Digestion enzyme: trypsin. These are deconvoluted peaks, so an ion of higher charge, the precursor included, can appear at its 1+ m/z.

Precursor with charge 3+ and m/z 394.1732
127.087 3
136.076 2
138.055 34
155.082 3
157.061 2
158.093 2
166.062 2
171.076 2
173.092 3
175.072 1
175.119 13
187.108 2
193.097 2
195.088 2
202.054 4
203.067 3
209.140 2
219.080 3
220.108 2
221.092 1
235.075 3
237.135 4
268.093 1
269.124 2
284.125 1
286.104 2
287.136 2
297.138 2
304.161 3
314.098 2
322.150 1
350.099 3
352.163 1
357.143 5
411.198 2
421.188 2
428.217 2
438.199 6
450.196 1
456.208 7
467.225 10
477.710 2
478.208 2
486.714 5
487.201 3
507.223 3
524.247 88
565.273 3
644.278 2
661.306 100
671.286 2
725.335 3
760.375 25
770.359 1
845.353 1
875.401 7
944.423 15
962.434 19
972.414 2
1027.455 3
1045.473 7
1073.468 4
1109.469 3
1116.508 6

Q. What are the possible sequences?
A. AM(ox)SDVHGYER 99%

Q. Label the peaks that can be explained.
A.
ion	m/z
Imm-Y	136.076
b2-CH4SO	155.082
y1-NH3	158.093
SD-CO internal	175.072
y1	175.119
GY-CO internal	193.097
HG internal	195.088
SD internal	203.067
VH-CO internal	209.140
b2	219.080
GY internal	221.092
M(ox)S internal	235.075
VH internal	237.135
y2-NH3	287.136
y2	304.161
y5-H2O²⁺	322.150
M(ox)SD internal	350.099
DVH internal	352.163
b4-CH4SO	357.143
y7²⁺	438.199
y3-NH3	450.196
b5-CH4SO	456.208
y3	467.225
y4-NH3	507.223
y4	524.247
y5-NH3	644.278
y5	661.306
y6	760.375
y7	875.401
y8-H2O	944.423
y8	962.434
y9-CH4SO	1045.473
y9	1109.469

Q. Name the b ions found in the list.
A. b2.

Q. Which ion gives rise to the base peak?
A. At m/z 661.306 the ion is y5, which denotes the last 5 residues (HGYER), charge 1+.

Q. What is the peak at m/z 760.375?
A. mz=760.375; ion=y6; description=the last 6 residues (VHGYER), charge 1+